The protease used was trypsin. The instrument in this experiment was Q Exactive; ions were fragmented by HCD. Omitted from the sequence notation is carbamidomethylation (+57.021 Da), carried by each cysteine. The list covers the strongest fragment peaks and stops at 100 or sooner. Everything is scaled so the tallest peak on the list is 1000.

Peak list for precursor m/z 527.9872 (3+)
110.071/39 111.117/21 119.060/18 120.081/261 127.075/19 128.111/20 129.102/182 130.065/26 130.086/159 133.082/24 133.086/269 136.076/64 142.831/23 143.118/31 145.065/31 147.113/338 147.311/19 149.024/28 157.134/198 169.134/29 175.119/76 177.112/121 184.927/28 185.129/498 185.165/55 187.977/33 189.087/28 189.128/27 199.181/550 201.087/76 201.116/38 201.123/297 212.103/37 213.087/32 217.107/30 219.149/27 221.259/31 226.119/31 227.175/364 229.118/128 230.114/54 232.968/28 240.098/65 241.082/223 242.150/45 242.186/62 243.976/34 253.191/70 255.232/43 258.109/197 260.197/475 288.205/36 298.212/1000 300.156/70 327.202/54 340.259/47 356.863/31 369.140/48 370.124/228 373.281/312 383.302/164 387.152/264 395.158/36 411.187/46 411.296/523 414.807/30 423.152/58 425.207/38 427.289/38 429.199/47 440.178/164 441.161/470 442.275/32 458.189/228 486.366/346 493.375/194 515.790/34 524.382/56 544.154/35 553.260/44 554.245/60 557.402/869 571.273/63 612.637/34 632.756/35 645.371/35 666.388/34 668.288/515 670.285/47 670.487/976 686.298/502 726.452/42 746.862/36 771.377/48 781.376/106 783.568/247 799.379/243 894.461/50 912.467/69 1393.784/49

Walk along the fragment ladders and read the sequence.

Precursor at m/z 527.9872 and 3+, hence neutral mass 1580.940 Da.

y series | from C-terminus | start H2O + H+ (19.018):
y1 147.113: +128.095 = K
y2 260.197: +113.084 = L/I
y3 373.281: +113.084 = L/I
y4 486.366: +113.085 = L/I
y5 557.402: +71.036 = A
y6 670.487: +113.085 = L/I
y7 783.568: +113.081 = L/I
Step from the final y ion to the whole peptide (MH+): 798.38 = a gap that this step does not resolve

b ladder, read from the N-terminal end, beginning with a proton (1.007):
b2 258.109: +257.102 = a gap that fits A + W, or C(+57.02) + P, or E + Q (order open)
b3 387.152: +129.043 = E
b4 458.189: +71.037 = A
b5 571.273: +113.084 = L/I
b6 686.298: +115.025 = D
b7 799.379: +113.081 = L/I
b8 912.467: +113.088 = L/I

That gives [gap 257.102]EALDLLLALLLK; these steps do not settle the rest. I and L are not distinguished.

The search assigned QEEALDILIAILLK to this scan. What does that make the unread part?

257.102 Da is QE, whose residues add up to 257.101.
Whole peptide: calculated 1580.939 Da, measured 1580.940.

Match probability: 99%
Peak assignments: y1 147.113, y2 260.197, y3 373.281, y4 486.366, y5 557.402, y6 670.487, y7 783.568, b2 258.109, b3 387.152, b4 458.189, b5 571.273, b6 686.298, b7 799.379, b8 912.467, y1-18 129.102, y1-17 130.086, y2-18 242.186, b2-18 240.098, b2-17 241.082, b3-18 369.140, b3-17 370.124, b4-18 440.178, b4-17 441.161, b5-18 553.260, b5-17 554.245, b6-18 668.288, b7-18 781.376, b8-18 894.461, a2 230.114, int. AL-28 157.134, int. AL 185.129, int. IL-28 199.181, int. EA 201.087, int. LD-28 201.123, int. IL 227.175, int. LD 229.118, int. LIA 298.212, int. ALD 300.156, int. ILI 340.259, int. ILIA 411.296, int. EALD 429.199